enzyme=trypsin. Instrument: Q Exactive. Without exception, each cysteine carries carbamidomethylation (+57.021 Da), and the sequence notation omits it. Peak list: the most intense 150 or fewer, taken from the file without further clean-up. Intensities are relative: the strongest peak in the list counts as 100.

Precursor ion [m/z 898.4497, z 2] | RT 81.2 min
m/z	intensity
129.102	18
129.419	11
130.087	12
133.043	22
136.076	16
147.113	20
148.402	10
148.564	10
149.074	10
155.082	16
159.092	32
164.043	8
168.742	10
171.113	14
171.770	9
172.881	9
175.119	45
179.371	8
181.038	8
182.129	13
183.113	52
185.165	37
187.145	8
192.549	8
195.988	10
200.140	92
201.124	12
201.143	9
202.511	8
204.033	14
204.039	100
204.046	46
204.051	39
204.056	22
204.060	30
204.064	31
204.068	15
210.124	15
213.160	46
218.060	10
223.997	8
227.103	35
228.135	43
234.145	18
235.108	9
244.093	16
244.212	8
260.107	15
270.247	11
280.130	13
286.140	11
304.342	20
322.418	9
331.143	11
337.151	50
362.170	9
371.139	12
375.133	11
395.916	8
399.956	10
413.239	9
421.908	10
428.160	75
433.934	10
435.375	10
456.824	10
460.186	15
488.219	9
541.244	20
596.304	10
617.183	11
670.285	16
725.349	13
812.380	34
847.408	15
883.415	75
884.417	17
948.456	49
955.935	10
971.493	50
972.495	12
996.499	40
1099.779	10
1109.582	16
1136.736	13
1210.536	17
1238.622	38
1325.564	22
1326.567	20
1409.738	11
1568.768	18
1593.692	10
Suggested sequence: QVCGLELIASENFTSK
Chance of being right: 99%
Runners-up: nothing close
Formula: C77H126N20O27S; Calculated monoisotopic mass: 1794.8822 Da; Precursor mass error: +1.5 ppm; Share of listed intensity explained: 35%; Bond coverage: 10 of 15; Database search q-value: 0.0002; Neutral mass: 1794.885 Da; Residues the ladder does not order: Q1-V2, C3-L5, N12-T14
Matched peaks: y1+ at 147.113; y2+ at 234.145; y5+ at 596.304; y6+ at 725.349; y7+ at 812.380; y8+ at 883.415; y9+ at 996.499; y10+ at 1109.582; y11+ at 1238.622; y14+ at 1568.768; b2+ at 228.135; y1-H2O+ at 129.102; y1-NH3+ at 130.087; b2-H2O+ at 210.124; b3-NH3+ at 371.139; b4-NH3+ at 428.160; b5-NH3+ at 541.244; b6-NH3+ at 670.285; a2+ at 200.140; int CGL at 331.143; int GLEL at 413.239; int CGLE at 460.186; Imm-C(cam) at 133.043; a2+ iso1 at 201.143; y8+ iso1 at 884.417